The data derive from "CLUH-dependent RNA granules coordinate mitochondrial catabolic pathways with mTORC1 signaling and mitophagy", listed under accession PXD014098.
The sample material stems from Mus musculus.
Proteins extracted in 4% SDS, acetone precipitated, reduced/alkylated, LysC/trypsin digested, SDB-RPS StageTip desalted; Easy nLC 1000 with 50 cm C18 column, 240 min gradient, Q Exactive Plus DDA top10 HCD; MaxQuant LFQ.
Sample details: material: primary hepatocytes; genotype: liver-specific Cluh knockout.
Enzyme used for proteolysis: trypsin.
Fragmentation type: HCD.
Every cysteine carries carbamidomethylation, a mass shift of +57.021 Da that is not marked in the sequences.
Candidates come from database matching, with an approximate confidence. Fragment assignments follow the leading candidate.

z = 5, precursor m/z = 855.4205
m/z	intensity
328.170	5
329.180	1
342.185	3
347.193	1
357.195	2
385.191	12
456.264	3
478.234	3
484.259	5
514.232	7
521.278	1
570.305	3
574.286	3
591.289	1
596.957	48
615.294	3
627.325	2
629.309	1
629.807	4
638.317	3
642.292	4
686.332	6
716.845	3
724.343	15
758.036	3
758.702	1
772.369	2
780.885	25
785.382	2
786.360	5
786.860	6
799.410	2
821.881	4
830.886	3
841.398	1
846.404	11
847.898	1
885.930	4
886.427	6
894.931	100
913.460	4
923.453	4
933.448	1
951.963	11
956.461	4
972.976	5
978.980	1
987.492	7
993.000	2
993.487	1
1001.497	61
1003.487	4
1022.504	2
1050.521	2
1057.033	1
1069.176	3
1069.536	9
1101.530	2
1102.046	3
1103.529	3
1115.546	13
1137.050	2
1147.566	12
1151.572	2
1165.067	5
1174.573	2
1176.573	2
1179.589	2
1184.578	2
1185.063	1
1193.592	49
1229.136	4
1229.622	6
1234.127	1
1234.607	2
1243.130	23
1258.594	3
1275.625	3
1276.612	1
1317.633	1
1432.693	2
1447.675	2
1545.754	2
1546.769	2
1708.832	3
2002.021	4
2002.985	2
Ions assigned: 347.193 y3 +EAK, 478.234 y4 +M, 615.294 y5 +H, 686.332 y6 +A, 799.410 y7 +I, 913.460 y8 +N, 1050.521 y9 +H, 1147.566 y10 +P, 574.286 y10²⁺, 1275.625 y11 +Q, 638.317 y11²⁺, 1447.675 y13 +GD, 724.343 y13²⁺, 780.885 y14²⁺ +L, 846.404 y15²⁺ +M, 894.931 y16²⁺ +P, 596.957 y16³⁺, 972.976 y18²⁺ +GV, 1022.504 y19²⁺ +V, 758.036 y21³⁺ +PM, 570.305 b5, 627.325 b6 +G, 956.461 b10, 1069.536 b11 +I, 1432.693 b14 +YEA, 716.845 b14²⁺, 1545.754 b15 +I, 1708.832 b16 +Y, 923.453 b17²⁺ +H, 951.963 b18²⁺ +G, 1001.497 b19²⁺ +V, 1115.546 b21²⁺ +PM, 1165.067 b22²⁺ +V, 1193.592 b23²⁺ +G, 1243.130 b24²⁺ +V, 329.180 y3-H2O, 1258.594 y11-NH3, 629.309 y11-H2O²⁺, 629.807 y11-NH3²⁺, 772.369 y14-NH3²⁺, 885.930 y16-H2O²⁺, 886.427 y16-NH3²⁺, 1184.578 b23-H2O²⁺, 1185.063 b23-NH3²⁺, 1234.127 b24-H2O²⁺, 1234.607 b24-NH3²⁺, 328.170 int VPM, 342.185 int PML, 385.191 int GVPM, 484.259 int PMVGV, 514.232 int PMLGD, 642.292 int PMLGDQ, 1546.769 b15 13C
Match: AFITHGGTNGIYEAIYHGVPMVGVPMLGDQPHNIAHMEAK
Est. probability: 99%
Could also be: -
Modified residues: none | Calculated monoisotopic mass: 4272.0707 Da | Bond coverage: 26 of 39 | Protein match: UDP-glucuronosyltransferase 2A3 (Ugt2a3, Q8BWQ1) | Protein positions: 370-409 | Measured neutral mass: 4272.066 Da | Stretches of unproven order: A1-H5, G7-G10, Y12-A14, P20-M21, G28-D29, E38-K40